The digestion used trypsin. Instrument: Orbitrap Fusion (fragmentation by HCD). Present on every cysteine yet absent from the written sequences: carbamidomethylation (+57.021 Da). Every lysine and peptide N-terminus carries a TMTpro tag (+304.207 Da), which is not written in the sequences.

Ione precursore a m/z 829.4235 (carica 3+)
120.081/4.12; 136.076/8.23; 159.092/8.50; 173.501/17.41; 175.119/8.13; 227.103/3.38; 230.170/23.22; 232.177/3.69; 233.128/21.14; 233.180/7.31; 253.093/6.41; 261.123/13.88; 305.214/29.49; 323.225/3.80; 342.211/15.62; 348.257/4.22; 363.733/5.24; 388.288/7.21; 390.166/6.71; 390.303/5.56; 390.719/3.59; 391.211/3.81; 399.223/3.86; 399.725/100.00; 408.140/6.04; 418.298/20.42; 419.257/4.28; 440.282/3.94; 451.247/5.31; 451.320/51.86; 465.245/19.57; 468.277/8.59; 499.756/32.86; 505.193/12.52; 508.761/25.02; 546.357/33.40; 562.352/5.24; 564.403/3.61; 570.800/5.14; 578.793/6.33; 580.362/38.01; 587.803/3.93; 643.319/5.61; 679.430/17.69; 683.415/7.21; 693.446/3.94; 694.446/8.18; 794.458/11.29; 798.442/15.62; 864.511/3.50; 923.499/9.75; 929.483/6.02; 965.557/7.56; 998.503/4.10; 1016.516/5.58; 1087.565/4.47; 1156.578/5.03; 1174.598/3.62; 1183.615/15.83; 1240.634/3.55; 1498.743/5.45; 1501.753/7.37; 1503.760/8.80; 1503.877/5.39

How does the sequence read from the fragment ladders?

A neutral mass of 2485.249 Da follows from the precursor at m/z 829.4235 with charge 3+.

y-ion series, C-terminus onward, starting at 19.018 (water plus a proton):
y1 451.320: +432.302 = K(+304.21)
y2 580.362: +129.042 = E
y3 679.430: +99.068 = V
y4 794.458: +115.028 = D
y5 923.499: +129.041 = E
y7 1183.615: +260.116 = maybe L/I + M(+15.99), or P + Y; order not shown
From the last y ion to the intact peptide (MH+): 1302.64 = residues not identified by this step

The b series goes from the N-terminus, and its starting value is a proton (1.007):
b1 418.298: +417.291 = L/I with the terminal +304.21
b2 546.357: +128.059 = Q
b3 683.415: +137.058 = H
b4 798.442: +115.027 = D
b5 929.483: +131.041 = M
b6 1016.516: +87.033 = S

b 1016.516 plus y 1183.615 differs from the neutral mass plus two protons by 287.13 = maybe M + R, or T + W; order not shown

Result: LQHDMS(287.13 Da)(260.116 Da)EDVEK, incomplete where a mass is shown. Read L as L or I.

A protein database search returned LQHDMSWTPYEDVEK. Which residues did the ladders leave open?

The gap of 287.13 is WT, calculated 287.127.
The gap of 260.116 is PY, calculated 260.116.
Total: 2485.244 Da calculated, 2485.249 Da from the precursor.

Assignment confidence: 99%
Peak labels:
* 136.08 = Y immonium
* 159.09 = W immonium
* 233.13 = internal PY-CO
* 253.09 = internal HD
* 261.12 = internal PY
* 305.21 = intact tag
* 342.21 = b3 2+
* 390.17 = internal PYE
* 390.30 = a1
* 390.72 = b4-H2O 2+
* 391.21 = b4-NH3 2+
* 399.73 = b4 2+
* 408.14 = internal YED
* 418.30 = b1
* 451.32 = y1
* 465.25 = b5 2+
* 499.76 = b6-H2O 2+
* 505.19 = internal PYED
* 508.76 = b6 2+
* 546.36 = b2
* 562.35 = y2-H2O
* 580.36 = y2
* 643.32 = b8-H2O 2+
* 679.43 = y3
* 683.42 = b3
* 794.46 = y4
* 798.44 = b4
* 923.50 = y5
* 929.48 = b5
* 998.50 = b6-H2O
* 1016.52 = b6
* 1183.62 = y7